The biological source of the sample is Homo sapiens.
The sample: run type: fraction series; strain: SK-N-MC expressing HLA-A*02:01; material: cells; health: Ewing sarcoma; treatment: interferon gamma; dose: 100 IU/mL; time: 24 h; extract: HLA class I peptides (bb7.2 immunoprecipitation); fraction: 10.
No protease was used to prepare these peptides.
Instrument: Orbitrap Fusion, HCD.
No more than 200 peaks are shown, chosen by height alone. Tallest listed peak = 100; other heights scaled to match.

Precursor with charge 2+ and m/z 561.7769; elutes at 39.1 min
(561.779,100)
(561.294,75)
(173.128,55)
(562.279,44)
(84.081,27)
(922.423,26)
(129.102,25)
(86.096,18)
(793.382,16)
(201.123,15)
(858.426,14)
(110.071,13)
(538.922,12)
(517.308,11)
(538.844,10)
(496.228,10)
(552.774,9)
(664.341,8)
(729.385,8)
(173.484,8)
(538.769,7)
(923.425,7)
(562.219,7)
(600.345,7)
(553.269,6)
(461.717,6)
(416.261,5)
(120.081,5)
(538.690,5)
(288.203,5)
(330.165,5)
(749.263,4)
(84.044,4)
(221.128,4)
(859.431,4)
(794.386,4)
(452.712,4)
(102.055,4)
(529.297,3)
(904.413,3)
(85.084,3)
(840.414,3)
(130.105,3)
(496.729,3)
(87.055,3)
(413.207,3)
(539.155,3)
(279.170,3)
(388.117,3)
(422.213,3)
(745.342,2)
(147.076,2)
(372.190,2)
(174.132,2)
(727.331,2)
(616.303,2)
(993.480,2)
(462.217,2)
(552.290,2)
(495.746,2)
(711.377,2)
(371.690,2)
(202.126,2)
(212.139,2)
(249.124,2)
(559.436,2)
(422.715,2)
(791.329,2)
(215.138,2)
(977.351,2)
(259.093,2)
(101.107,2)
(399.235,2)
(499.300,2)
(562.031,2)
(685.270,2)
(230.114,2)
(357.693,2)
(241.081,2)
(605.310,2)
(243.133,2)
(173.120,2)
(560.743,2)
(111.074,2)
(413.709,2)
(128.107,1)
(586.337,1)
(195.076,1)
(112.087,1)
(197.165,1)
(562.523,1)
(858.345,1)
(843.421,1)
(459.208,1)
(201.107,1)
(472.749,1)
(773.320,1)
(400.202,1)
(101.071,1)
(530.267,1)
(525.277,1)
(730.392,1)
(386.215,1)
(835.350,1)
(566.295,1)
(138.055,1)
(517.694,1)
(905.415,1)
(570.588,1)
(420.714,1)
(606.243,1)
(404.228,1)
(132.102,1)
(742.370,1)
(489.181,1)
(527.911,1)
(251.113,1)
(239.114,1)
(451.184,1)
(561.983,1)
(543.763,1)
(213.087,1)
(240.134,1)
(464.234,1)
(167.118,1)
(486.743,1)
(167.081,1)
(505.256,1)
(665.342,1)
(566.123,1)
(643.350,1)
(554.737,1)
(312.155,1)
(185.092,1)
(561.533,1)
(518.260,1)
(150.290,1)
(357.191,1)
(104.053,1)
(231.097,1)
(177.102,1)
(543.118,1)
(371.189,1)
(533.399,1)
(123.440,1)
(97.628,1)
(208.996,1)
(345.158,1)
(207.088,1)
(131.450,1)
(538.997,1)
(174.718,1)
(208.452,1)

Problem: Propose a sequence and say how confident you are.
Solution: SLEEM(ox)TQRL
Match probability: 0.99
Lower-ranked matches: nothing close

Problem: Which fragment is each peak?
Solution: 84.044 imm. E-H2O, 86.096 imm. L/I, 101.071 imm. Q, 102.055 imm. E, 104.053 imm. M, 112.087 imm. R-NH3, 132.102 y1, 173.128 a2, 174.132 a2 13C, 201.123 b2, 202.126 b2 13C, 215.138 internal LE-CO, 230.114 internal TQ, 231.097 internal EE-CO, 241.081 internal EE-H2O, 243.133 internal LE, 259.093 internal EE, 288.203 y2, 312.155 b3-H2O, 330.165 b3, 386.215 internal TQR, 399.235 y3-NH3, 416.261 y3, 452.712 y7-H2O²⁺, 459.208 b4, 461.717 y7²⁺, 462.217 y7²⁺ 13C, 496.228 b8²⁺, 496.729 b8²⁺ 13C, 499.300 y4-H2O, 517.308 y4, 518.260 y8²⁺, 552.774 prec-H2O²⁺, 561.779 prec²⁺, 600.345 y5-CH4SO, 606.243 b5, 664.341 y5, 665.342 y5 13C, 729.385 y6-CH4SO, 730.392 y6-CH4SO 13C, 793.382 y6, 794.386 y6 13C, 835.350 b7, 858.426 y7-CH4SO, 859.431 y7-CH4SO 13C, 904.413 y7-H2O, 905.415 y7-H2O 13C, 922.423 y7, 923.425 y7 13C